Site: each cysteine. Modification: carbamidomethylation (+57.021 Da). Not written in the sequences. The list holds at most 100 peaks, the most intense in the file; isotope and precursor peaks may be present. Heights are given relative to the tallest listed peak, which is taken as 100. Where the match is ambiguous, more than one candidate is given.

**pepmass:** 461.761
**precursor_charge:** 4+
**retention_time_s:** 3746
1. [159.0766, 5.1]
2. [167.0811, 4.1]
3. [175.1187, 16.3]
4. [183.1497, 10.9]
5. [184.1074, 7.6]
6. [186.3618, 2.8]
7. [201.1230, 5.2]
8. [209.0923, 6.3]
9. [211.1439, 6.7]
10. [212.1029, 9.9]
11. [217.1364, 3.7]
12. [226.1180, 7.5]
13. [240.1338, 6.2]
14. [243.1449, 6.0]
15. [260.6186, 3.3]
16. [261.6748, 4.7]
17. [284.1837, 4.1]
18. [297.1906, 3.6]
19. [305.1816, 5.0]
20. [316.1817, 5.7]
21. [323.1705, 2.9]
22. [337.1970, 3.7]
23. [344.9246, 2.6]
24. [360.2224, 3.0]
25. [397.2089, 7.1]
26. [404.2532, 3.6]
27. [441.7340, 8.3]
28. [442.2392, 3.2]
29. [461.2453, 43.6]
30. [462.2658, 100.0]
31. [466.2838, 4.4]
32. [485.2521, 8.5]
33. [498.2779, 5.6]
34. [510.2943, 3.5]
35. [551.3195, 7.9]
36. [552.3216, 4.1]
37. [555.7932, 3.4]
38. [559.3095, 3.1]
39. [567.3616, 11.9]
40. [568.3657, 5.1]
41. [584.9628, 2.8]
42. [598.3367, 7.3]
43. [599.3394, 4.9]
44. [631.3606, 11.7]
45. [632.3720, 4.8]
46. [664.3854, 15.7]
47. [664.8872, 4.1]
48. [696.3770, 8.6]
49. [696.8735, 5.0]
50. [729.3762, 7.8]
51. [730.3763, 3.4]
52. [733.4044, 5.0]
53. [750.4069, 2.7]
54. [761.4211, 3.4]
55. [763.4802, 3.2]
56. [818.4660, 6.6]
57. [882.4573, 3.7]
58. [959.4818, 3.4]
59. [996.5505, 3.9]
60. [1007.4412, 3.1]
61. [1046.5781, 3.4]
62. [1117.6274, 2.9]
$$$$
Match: LPNKPLADIGGHPM(ox)IVR
Chance of being right: 99%
Explained intensity: 31%; Backbone bonds with an ion: 9 of 16; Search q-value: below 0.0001; From protein: 3-deoxy-manno-octulosonate cytidylyltransferase (kdsB, Q1LR07); Position in protein: 19-35; Protein's organism: Cupriavidus metallidurans; Order taken from the database: L1-P2, N3-K4, P5-A7, G11-H12, P13-M14, I15-V16
Identified fragments: [(175.1187, "y1"), (183.1497, "a2"), (211.1439, "b2"), (284.1837, "y5-CH4SO++"), (297.1906, "a3"), (316.1817, "y5++"), (397.2089, "internal PLAD"), (441.7340, "y8++"), (442.2392, "y8++ 13C"), (498.2779, "y9++"), (510.2943, "b10++"), (555.7932, "y10++"), (567.3616, "y5-CH4SO"), (568.3657, "y5-CH4SO 13C"), (598.3367, "b12-H2O++"), (631.3606, "y5"), (696.3770, "y13++"), (696.8735, "y13++ 13C"), (729.3762, "b14++"), (818.4660, "y8-CH4SO"), (882.4573, "y8"), (1046.5781, "y10-CH4SO")]

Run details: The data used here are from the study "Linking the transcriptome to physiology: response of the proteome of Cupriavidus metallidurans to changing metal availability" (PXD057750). The analysed material came from Cupriavidus metallidurans CH34. Sample conditions: medium: Tris-buffered mineral salt medium with sodium gluconate. The digestion used trypsin. Fragmentation was carried out by HCD, with Orbitrap Exploris 480 as the instrument.